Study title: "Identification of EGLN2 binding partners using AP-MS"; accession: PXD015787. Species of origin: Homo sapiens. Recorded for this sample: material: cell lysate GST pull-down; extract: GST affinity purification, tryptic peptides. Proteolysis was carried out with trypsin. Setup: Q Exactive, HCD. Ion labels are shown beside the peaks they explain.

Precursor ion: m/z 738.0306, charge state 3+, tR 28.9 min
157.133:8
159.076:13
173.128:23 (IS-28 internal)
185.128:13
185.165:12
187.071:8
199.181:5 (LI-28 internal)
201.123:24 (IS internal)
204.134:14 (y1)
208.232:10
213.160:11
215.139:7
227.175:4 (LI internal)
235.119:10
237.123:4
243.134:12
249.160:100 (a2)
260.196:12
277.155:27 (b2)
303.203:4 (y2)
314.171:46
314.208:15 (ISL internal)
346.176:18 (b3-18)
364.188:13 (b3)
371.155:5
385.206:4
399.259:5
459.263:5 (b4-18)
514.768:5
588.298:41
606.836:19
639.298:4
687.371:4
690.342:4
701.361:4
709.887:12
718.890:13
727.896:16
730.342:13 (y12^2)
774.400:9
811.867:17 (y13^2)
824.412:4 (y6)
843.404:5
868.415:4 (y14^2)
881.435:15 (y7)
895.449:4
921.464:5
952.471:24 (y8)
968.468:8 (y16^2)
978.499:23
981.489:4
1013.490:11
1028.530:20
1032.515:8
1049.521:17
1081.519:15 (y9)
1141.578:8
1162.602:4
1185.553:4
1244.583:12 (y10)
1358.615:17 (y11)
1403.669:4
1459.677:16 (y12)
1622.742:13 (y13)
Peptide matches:
  YISLIYTNYEAGKDDYVK[Carbamidomethyl] (65%)
  YISLIYTNYEAGK[Carbamidomethyl]DDYVK (10%)
  something unlisted (25%)
These differ only in where the modification sits.